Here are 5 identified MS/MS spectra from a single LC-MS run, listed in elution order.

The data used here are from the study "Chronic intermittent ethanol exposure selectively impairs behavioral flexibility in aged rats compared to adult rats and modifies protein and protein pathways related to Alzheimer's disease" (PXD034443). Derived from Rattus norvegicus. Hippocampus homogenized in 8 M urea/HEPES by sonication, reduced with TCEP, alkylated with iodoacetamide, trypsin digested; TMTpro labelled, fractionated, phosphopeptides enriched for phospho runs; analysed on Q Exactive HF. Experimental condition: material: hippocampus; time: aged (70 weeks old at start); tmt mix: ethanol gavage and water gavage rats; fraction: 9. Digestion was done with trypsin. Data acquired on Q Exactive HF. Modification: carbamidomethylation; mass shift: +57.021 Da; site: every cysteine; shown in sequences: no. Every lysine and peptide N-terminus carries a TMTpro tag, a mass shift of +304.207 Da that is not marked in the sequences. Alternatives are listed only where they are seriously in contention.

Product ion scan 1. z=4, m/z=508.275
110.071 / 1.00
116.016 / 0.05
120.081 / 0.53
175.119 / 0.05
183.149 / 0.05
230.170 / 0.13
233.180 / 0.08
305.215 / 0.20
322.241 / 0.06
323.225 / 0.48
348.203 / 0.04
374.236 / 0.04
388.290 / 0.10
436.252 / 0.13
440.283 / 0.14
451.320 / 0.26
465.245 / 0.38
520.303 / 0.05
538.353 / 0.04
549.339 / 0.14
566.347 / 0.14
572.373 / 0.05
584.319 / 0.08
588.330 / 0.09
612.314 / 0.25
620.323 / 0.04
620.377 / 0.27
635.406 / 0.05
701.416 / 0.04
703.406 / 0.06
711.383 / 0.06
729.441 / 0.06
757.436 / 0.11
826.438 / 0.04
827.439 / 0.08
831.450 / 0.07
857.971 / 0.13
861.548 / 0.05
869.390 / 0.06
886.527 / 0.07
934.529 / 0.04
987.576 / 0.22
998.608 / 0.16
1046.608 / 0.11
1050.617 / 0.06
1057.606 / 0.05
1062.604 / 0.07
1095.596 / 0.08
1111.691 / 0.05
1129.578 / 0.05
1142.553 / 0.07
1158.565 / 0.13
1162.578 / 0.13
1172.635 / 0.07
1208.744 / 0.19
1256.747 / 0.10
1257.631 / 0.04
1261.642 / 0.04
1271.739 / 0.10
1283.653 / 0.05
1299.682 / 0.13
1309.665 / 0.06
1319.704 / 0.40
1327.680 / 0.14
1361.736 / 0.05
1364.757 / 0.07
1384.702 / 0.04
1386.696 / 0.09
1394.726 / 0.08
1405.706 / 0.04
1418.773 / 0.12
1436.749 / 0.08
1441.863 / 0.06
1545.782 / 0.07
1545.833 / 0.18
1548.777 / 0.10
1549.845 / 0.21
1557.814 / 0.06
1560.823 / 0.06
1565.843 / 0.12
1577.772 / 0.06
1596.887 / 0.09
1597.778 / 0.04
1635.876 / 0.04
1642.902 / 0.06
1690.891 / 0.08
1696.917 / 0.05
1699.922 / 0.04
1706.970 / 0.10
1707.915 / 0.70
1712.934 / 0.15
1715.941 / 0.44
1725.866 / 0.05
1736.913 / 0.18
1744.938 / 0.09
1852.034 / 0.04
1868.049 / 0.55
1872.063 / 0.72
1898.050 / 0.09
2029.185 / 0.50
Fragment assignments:
110.07	imm H
120.08	imm F
305.22	cleaved tag
451.32	y1
465.25	b1
520.30	y6-18^2
566.35	y2
584.32	a2
612.31	b2
703.41	y3
711.38	b3
1057.61	y6
1129.58	b6
1172.64	y7
1299.68	a8
1309.67	b8-18
1319.70	y8
1327.68	b8
1418.77	y9
1565.84	y10
Match: CFVFDRPTHDK [firm]

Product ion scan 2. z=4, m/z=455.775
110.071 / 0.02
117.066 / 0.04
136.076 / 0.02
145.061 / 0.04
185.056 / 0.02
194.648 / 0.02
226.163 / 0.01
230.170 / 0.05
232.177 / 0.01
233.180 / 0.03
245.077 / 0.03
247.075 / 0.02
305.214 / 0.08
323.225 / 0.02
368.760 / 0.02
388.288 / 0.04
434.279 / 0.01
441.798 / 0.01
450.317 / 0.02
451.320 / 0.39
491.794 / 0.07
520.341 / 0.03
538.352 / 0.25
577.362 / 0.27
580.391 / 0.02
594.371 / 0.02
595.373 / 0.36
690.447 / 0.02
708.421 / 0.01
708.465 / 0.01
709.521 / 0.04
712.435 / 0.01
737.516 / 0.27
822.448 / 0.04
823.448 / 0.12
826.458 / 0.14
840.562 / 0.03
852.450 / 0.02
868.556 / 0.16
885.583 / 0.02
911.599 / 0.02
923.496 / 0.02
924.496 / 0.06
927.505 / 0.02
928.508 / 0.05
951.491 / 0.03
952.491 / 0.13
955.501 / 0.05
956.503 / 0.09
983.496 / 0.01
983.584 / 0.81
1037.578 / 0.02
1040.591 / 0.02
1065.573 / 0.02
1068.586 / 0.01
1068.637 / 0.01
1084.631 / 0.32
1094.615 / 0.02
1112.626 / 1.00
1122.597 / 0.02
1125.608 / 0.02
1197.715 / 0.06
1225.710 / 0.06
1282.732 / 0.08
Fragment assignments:
117.07	internal GS-28
145.06	internal GS
226.16	y1^2
245.08	internal DE
247.08	internal MD
305.21	cleaved tag
451.32	y1
520.34	y2-18
538.35	y2
577.36	y3-18
595.37	y3
690.45	y4-18
709.52	a1
737.52	b1
840.56	a2
868.56	b2
983.58	b3
1084.63	a4
1094.62	b4-18
1112.63	b4
1197.72	a5
1225.71	b5
1282.73	b6
Match: KMDELGSK [firm]

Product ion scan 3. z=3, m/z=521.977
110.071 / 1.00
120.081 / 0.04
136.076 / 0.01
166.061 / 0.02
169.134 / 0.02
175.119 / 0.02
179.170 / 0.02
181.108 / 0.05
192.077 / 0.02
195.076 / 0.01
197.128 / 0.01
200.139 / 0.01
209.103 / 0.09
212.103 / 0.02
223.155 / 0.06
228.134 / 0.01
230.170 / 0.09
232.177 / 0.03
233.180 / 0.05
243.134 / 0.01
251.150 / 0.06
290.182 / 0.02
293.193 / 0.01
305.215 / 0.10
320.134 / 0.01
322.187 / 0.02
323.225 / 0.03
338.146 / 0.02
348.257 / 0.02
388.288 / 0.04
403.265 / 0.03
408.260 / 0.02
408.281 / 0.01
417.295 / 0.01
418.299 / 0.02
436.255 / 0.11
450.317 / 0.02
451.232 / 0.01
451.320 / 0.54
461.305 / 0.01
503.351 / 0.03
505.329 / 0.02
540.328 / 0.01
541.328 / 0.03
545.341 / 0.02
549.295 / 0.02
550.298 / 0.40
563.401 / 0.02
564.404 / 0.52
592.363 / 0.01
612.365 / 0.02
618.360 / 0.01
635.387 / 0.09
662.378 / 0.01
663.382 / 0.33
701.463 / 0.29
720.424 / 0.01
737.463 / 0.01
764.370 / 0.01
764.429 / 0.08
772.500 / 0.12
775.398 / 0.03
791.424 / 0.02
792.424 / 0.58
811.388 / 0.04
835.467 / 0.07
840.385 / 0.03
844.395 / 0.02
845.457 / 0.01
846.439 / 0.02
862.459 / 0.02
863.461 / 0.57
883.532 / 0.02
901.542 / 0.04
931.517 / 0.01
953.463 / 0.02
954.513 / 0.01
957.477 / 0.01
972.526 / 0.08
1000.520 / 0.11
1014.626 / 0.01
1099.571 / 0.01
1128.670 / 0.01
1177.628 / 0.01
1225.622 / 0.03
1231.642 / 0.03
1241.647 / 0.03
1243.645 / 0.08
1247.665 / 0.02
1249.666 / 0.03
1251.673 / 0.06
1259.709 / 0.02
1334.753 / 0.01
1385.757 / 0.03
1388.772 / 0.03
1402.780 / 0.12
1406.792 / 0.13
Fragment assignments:
110.07	imm H
181.11	internal AH-28
200.14	internal NL-28
209.10	internal AH
223.16	internal HL-28
228.13	internal NL
243.13	internal LE
251.15	internal HL
305.22	cleaved tag
320.13	internal EAH-18
322.19	internal AHL
338.15	internal EAH
408.26	a1
436.26	b1
451.23	internal LEAH
451.32	y1
550.30	b2
564.40	y2
635.39	a3
663.38	b3
701.46	y3
764.43	a4
772.50	y4
775.40	b4-17
792.42	b4
835.47	a5
845.46	b5-18
846.44	b5-17
863.46	b5
883.53	y5-18
901.54	y5
972.53	a6
1000.52	b6
1014.63	y6
1128.67	y7
Match: MNLEAHLK [firm]

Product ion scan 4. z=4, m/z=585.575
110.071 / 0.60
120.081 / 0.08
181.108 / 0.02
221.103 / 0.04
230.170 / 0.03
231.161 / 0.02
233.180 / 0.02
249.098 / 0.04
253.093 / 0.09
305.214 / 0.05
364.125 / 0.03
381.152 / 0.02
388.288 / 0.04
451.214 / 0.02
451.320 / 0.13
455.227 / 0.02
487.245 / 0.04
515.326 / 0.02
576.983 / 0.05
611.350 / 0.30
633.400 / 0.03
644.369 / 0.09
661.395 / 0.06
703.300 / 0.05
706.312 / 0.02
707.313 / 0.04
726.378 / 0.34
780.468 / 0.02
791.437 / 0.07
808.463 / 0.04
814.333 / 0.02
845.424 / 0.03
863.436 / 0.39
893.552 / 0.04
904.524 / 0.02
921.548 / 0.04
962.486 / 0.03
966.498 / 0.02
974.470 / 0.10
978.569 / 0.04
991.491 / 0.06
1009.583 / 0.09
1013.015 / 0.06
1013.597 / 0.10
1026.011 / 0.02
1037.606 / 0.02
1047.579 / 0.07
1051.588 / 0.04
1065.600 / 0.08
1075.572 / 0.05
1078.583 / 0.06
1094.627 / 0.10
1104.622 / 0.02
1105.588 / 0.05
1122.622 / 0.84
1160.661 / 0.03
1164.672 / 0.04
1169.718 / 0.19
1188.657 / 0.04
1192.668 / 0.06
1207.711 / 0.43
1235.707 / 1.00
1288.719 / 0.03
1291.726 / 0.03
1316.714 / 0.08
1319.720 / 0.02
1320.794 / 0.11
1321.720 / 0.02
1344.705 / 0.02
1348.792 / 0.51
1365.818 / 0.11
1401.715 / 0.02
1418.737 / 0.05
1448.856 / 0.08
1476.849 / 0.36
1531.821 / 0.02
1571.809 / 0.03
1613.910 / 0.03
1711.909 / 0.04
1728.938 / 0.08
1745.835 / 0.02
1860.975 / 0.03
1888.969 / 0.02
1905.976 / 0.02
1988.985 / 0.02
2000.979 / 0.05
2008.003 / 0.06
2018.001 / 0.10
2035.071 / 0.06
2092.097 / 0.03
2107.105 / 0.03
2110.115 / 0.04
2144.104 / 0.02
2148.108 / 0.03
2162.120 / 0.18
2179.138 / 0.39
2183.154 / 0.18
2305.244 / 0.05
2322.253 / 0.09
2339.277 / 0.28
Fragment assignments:
110.07	imm H
120.08	imm F
231.16	b1^2
253.09	internal HD
305.21	cleaved tag
381.15	internal QHD
451.32	y1
487.25	y5-18^2
515.33	b2-17
576.98	b13^3
611.35	y2
633.40	a3
644.37	b3-17
661.40	b3
726.38	y3
780.47	a4
791.44	b4-17
808.46	b4
845.42	y4-18
863.44	y4
893.55	a5
904.52	b5-17
921.55	b5
974.47	y5-17
978.57	b6
991.49	y5
1037.61	a7
1065.60	b7
1094.63	a8
1105.59	b8-17
1122.62	b8
1207.71	a9
1235.71	b9
1320.79	a10
1348.79	b10
1401.72	y10-17
1418.74	y10
1448.86	a11
1476.85	b11
1531.82	y11
1613.91	b12
1711.91	b13-17
1728.94	b13
1860.98	y14-18
1888.97	b14
2339.28	p
Match: RAEFLGSGLLQHDCK [firm]

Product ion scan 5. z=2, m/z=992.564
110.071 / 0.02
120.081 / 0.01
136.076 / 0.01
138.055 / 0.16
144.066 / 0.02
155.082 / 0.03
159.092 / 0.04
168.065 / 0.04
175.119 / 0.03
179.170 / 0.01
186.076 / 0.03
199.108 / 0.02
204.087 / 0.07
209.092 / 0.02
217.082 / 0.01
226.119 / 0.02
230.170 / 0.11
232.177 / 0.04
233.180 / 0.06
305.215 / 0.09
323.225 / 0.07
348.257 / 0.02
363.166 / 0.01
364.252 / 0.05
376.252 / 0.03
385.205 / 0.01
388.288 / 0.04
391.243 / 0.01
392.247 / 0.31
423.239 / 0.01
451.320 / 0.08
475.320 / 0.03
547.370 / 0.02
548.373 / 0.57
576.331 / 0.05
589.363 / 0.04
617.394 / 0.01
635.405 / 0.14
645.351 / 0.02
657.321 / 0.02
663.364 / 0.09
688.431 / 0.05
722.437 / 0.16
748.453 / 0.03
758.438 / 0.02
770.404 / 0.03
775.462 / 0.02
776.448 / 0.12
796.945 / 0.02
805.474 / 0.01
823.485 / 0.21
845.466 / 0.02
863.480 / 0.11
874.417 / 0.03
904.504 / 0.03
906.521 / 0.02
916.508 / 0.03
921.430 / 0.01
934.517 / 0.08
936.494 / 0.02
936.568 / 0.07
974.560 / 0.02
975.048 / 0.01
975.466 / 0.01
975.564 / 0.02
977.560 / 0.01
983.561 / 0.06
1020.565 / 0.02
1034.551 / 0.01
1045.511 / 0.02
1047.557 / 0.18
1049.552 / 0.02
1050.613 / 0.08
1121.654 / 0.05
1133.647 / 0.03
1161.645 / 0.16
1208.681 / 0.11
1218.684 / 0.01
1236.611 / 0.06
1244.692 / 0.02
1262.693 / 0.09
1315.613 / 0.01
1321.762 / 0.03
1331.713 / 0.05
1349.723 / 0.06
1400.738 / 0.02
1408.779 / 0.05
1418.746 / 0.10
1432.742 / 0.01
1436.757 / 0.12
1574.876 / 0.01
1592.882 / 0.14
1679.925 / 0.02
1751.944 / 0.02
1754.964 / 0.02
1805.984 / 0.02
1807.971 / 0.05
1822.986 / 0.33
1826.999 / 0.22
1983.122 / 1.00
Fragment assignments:
305.22	cleaved tag
364.25	a1
392.25	b1
451.32	y1
548.37	y2
576.33	b3
617.39	y3-18
635.41	y3
645.35	b4-18
663.36	b4
722.44	y4
748.45	a5
758.44	b5-18
776.45	b5
796.95	y13^2
805.47	y5-18
823.49	y5
845.47	b6-18
863.48	b6
906.52	a7
916.51	b7-18
934.52	b7
936.57	y6
983.56	p-18^2
1050.61	y7
1121.65	y8
1133.65	a9
1161.65	b9
1208.68	y9
1244.69	b10-18
1262.69	b10
1321.76	y10
1331.71	b11-18
1349.72	b11
1418.75	b12-18
1436.76	b12
1574.88	y13-18
1592.88	y13
Match: SPSSLSANITSSPK [firm]